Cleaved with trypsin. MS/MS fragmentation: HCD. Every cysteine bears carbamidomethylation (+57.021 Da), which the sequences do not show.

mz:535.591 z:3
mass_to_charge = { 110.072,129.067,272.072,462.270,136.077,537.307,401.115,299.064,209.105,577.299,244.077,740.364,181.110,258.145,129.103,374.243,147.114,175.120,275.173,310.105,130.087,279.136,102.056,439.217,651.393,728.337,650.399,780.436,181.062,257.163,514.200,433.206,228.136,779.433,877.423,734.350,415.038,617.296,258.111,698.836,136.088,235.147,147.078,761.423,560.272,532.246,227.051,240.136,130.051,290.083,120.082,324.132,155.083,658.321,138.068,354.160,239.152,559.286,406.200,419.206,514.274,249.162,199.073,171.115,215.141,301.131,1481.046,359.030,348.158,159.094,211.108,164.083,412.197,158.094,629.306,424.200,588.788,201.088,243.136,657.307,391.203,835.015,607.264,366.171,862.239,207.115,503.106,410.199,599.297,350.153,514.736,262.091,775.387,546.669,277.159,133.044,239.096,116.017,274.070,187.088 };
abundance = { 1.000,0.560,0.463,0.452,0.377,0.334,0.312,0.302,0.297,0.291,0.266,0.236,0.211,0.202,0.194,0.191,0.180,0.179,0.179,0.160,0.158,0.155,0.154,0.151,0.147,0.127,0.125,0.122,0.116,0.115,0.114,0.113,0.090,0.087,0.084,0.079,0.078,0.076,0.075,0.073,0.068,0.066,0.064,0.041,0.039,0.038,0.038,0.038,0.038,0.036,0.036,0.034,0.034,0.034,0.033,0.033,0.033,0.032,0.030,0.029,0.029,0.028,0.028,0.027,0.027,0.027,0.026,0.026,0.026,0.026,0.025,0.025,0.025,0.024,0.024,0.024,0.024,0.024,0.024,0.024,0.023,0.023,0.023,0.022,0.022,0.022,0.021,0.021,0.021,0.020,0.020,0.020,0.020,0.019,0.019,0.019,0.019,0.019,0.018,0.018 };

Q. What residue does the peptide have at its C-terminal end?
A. Arginine, symbol R.

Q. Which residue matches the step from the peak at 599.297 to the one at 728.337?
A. Between the peaks lies a gap of 129.040, matching glutamate (E), for which the residue mass is 129.043.

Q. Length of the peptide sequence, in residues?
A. The peptide is 14 residues long.

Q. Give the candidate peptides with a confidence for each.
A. HAYGLGEHYN[+0.9840]SVTR (99%)

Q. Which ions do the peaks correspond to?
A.
- 110.072: immonium H
- 462.270: y4
- 136.077: immonium Y
- 209.105: b2
- 577.299: y5
- 740.364: y6
- 181.110: a2
- 175.120: y1
- 102.056: immonium E
- 439.217: y7++
- 728.337: b7
- 433.206: b8++
- 228.136: internal GLG
- 877.423: y7
- 734.350: y13++
- 617.296: y11++
- 698.836: y12++
- 560.272: y5-NH3
- 532.246: y9++
- 324.132: internal GEH
- 354.160: b3-H2O
- 559.286: y5-H2O
- 158.094: y1-NH3
- 424.200: b8-H2O++
- 588.788: y10++
- 391.203: internal YGLG
- 607.264: b11-NH3++
- 599.297: b6
- 514.736: b9++

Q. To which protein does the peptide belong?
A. Deubiquitinase OTUD6B (OTUD6B, Q8N6M0), residues 270 to 283.